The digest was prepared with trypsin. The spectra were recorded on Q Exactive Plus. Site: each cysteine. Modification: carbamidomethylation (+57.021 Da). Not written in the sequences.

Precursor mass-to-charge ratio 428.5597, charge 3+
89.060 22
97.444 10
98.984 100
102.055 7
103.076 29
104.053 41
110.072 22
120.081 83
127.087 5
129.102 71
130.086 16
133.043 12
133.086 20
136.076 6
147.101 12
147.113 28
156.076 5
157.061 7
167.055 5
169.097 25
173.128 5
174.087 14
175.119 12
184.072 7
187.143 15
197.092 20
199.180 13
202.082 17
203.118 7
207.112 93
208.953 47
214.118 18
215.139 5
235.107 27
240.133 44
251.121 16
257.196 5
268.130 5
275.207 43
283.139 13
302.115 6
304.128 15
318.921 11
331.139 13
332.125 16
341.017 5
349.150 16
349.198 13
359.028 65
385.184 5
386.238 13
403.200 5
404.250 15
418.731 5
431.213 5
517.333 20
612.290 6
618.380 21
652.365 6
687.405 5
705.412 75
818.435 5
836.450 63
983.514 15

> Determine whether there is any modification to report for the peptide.
No.

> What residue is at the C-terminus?
K, that is, lysine.

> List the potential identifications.
VNSFMSTLEKK - high

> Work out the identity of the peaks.
  147.113 y1 +K
  275.207 y2 +K
  404.250 y3 +E
  517.333 y4 +L
  618.380 y5 +T
  705.412 y6 +S
  836.450 y7 +M
  418.731 y7^2+
  983.514 y8 +F
  214.118 b2 +VN
  129.102 y1-18
  130.086 y1-17
  257.196 y2-18
  386.238 y3-18
  687.405 y6-18
  818.435 y7-18
  197.092 b2-17
  283.139 b3-18
  331.139 NSF-18 internal
  349.150 NSF internal
  431.213 STLE internal
  102.055 immonium E
  104.053 immonium M
  120.081 immonium F

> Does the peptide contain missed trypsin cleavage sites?
1, after K10.

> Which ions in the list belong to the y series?
y1, y2, y3, y4, y5, y6, y7 and y8.

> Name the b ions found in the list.
b2.

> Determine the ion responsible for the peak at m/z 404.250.
The annotation at m/z 404.250 is y3, which stands for the last 3 residues (EKK), charge 1+.